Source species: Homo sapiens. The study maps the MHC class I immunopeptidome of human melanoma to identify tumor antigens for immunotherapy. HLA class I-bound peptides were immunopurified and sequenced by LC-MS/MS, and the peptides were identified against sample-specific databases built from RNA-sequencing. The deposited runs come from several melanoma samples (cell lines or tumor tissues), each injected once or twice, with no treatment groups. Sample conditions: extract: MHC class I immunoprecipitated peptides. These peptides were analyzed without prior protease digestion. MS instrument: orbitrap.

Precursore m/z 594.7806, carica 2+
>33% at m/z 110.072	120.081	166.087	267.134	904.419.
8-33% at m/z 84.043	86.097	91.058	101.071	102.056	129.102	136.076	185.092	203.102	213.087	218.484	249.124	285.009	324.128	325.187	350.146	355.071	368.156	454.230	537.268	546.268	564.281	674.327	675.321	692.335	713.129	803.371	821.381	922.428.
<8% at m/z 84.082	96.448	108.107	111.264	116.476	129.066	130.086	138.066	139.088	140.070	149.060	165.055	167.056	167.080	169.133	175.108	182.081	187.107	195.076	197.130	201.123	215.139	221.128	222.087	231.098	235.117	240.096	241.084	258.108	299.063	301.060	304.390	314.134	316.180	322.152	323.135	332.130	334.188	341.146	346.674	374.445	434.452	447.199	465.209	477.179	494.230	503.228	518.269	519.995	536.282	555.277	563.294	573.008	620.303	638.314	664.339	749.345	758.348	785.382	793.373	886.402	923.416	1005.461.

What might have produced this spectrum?
* ETHPVQETTF (confidence 0.99)

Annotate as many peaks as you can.
imm E-H2O = 84.043, imm Q = 101.071, a1+ = 102.056, imm H = 110.072, imm F = 120.081, y1+ = 166.087, PV-CO internal = 169.133, PV internal = 197.130, a2+ = 203.102, b2-H2O+ = 213.087, b2+ = 231.098, HP internal = 235.117, y2-H2O+ = 249.124, QE internal = 258.108, y2+ = 267.134, PVQ internal = 325.187, HPV internal = 334.188, b6++ = 346.674, b3-H2O+ = 350.146, b3+ = 368.156, b4-H2O+ = 447.199, PVQE internal = 454.230, b4+ = 465.209, a5+ = 536.282, b5-H2O+ = 546.268, PVQET internal = 555.277, b5+ = 564.281, a6+ = 664.339, b6-H2O+ = 674.327, b6+ = 692.335, b7-H2O+ = 803.371, b7+ = 821.381, b8-H2O+ = 904.419, b8+ = 922.428, b9-H2O+ = 1005.461